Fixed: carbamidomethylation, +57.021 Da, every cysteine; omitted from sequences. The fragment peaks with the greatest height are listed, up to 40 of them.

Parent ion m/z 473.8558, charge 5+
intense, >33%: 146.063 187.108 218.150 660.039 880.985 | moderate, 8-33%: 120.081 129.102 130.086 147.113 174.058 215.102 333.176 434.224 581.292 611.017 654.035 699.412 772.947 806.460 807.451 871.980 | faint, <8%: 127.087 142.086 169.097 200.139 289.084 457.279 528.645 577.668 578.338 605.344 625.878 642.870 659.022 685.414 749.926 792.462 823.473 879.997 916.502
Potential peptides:
1. [+42.0106]-MDVFLMIRRHKTTIFTDAK 99%
PTMs: acetylation on the N-terminus
Theoretical neutral mass: 2364.2446 Da
Error: -0.8 ppm
Explained intensity: 67%
Backbone bonds with an ion: 9 of 18
Protein: Elongin-B (ELOB, Q15370)
Location: 1-19
Measured neutral mass: 2364.243 Da
Order not fixed by the main ion series: L5-I14
Fragment annotation: 120.081: immonium F; 129.102: y1-H2O; 130.086: y1-NH3; 146.063: a1; 147.113: y1; 174.058: b1; 187.108: internal-DV-CO; 200.139: y2-H2O; 215.102: internal-DV; 218.150: y2; 289.084: b2; 333.176: y3; 434.224: y4; 581.292: y5; 611.017: y15 3+; 660.039: y16 3+

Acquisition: The sample was obtained from Homo sapiens. The protein sample was treated with trypsin for digestion. The data were collected using HCD fragmentation.